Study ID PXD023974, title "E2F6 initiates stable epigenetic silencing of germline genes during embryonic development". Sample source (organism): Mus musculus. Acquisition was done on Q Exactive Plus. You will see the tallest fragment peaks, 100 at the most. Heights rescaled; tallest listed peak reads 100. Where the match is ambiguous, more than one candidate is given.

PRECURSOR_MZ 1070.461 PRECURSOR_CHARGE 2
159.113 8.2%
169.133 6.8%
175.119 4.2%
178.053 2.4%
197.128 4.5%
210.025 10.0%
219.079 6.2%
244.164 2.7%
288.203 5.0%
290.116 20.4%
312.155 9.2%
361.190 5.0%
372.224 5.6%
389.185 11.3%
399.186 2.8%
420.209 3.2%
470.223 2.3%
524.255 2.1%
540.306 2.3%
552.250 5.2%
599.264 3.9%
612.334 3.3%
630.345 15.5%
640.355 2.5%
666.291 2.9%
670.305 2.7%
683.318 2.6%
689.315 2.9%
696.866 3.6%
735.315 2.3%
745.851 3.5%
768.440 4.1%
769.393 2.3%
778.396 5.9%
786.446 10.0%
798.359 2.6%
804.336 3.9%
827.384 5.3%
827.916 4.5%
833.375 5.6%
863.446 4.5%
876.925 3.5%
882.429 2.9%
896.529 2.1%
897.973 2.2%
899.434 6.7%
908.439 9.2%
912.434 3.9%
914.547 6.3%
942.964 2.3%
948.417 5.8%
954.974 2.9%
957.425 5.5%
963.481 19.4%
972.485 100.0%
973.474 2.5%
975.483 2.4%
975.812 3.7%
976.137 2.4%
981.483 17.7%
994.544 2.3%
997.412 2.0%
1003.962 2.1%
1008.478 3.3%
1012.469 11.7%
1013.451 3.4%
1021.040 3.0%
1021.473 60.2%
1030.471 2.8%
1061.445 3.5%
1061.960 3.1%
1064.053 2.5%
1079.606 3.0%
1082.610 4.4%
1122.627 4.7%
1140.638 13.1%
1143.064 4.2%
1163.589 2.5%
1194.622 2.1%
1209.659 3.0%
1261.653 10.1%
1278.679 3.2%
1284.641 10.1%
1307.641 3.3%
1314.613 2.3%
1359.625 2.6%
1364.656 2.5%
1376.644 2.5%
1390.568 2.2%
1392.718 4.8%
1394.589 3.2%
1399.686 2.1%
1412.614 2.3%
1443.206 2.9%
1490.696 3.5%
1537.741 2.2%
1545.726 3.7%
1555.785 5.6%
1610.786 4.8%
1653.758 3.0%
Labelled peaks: 420.209 [y_4] | 630.345 [y_6] | 786.446 [y_7] | 914.547 [y_8] | 1140.638 [y_10] | 1307.641 [y_11] | 219.079 [b_2] | 290.116 [b_3] | 389.185 [b_4] | 552.250 [b_5] | 666.291 [b_6] | 997.412 [b_17^2] | 612.334 [y_6-18] | 768.440 [y_7-18] | 896.529 [y_8-18] | 1122.627 [y_10-18] | 1209.659 [y_11-98] | 1376.644 [y_12-98] | 1490.696 [y_13-98] | 745.851 [y_13-98^2] | 1653.758 [y_14-98] | 827.384 [y_14-98^2] | 876.925 [y_15-98^2] | 912.434 [y_16-98^2] | 735.315 [b_7-98] | 1412.614 [b_12-98] | 948.417 [b_17-98^2] | 361.190 [a_4] | 524.255 [a_5] | 1021.473 [precursor-98^2] | 1061.960 [precursor-17^2]
Best candidate: SMAVYNS(ph)S(ph)PEKRPLGTDK
Match probability: 99%
PTMs: phosphorylation on S7 and phosphorylation on S8
Chemical formula: C84H140N24O35P2S
Matched intensity: 35%
Cleavages seen: 12 of 17
Source protein: A-kinase anchor protein 17B (Akap17b, A2A3V1)
Species: Mus musculus
Order taken from the database: S1-M2, P9-E10, P13-L14, G15-D17